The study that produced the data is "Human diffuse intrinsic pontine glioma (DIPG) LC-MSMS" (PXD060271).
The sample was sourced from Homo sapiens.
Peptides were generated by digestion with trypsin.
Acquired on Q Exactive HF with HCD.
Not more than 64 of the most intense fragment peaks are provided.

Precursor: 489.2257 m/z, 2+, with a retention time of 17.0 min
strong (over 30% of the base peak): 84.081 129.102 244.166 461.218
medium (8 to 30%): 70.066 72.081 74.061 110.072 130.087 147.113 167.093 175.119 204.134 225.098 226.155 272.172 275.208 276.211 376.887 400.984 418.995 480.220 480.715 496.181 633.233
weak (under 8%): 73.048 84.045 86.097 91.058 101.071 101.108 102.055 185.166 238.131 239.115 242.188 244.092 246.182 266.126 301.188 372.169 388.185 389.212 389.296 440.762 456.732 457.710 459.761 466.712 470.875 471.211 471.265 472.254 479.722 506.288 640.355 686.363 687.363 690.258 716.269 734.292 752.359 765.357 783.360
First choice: H(+57.02)ADDHTPK [60%]; (+57.02)-HADDHTPK [30%]
Too few site-determining ions to place the modification firmly.
Organism: Homo sapiens
Observed mass: 976.437 Da
Matched peaks (top candidate): 129.102 y(1)-H2O+, 244.166 y(2)+, 84.081 immonium K-NH3, 147.113 y(1)+, 167.093 a(1)+, 480.220 prec-H2O++, 110.072 immonium H, 496.181 b(4)+, 70.066 immonium P, 480.715 prec-NH3++, 226.155 y(2)-H2O+, 130.087 y(1)-NH3+, 74.061 immonium T, 633.233 b(5)+, 266.126 b(2)+, 716.269 b(6)-H2O+, 783.360 y(7)+, 238.131 a(2)+, 101.108 immonium K, 765.357 y(7)-H2O+, 734.292 b(6)+